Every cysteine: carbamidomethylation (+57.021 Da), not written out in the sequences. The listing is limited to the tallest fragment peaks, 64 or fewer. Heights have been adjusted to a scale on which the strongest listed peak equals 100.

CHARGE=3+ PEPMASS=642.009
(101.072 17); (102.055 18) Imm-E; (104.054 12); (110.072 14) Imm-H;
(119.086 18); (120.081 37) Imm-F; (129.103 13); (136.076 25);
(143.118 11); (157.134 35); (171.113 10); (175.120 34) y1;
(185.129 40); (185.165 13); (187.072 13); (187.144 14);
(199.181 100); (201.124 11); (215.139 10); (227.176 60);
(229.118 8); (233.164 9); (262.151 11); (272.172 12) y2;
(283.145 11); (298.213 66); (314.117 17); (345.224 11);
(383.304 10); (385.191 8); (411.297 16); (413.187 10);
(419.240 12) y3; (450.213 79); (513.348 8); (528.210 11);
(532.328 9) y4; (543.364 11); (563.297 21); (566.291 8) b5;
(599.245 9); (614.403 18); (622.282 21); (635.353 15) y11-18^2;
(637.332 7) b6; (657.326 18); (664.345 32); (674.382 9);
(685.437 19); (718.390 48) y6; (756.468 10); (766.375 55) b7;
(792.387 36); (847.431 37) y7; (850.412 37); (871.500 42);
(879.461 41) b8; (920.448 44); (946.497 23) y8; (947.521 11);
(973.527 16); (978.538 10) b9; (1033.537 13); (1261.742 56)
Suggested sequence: HSVELAELVVEGEIFPR [99%]
Modifications: none
Theoretical neutral mass: 1923.0102 Da
Share of listed intensity explained: 26%
Bonds covered: 11 of 16
Protein: Sperm-associated antigen 6 (TB927.1.2670, Q4GYV5)
Location: 239-255
Protein's organism: Trypanosoma brucei
Measured neutral mass: 1923.005 Da
Residues whose order the peaks leave open: H1-L5, G12-E13

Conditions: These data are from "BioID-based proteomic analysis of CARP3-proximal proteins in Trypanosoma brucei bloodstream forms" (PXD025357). The origin of the sample is Trypanosoma brucei. Recorded for this sample: material: cells; time: bloodstream form. Proteolytic enzyme: trypsin. Instrument: Q Exactive. The peak lists were processed by MaxQuant, which moves fragments of known charge to their 1+ m/z.